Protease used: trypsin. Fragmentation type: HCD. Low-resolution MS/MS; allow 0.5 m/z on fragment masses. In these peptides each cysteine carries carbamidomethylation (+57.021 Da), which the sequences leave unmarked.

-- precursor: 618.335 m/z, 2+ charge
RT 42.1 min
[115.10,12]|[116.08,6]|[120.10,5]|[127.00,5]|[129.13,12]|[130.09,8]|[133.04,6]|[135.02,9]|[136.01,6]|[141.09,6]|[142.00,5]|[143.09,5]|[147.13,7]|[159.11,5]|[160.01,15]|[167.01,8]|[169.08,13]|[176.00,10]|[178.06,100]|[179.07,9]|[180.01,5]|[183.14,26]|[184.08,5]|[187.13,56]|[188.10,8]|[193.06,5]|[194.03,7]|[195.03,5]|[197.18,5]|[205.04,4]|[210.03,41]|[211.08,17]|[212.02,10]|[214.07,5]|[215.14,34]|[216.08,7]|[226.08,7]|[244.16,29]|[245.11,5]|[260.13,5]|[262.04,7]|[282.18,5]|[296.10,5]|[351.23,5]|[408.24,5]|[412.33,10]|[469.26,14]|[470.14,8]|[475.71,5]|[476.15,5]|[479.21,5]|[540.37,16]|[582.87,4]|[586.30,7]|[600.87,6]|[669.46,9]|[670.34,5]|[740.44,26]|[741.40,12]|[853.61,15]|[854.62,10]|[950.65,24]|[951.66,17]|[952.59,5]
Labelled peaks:
147.13,y1
244.16,y2
412.33,y4
469.26,y5
540.37,y6
669.46,y7
740.44,y8
853.61,y9
950.65,y10
215.14,b2
129.13,y1-H2O
197.18,b2-H2O
187.13,a2
670.34,y7+i
741.40,y8+i
854.62,y9+i
951.66,y10+i
Call: DVAPLAEAGPAPK, high
Molecular formula: C55H90N14O18 | Calculated mass: 1234.6558 Da | Intensity explained: 39% | Precursor neutral mass: 1234.655 Da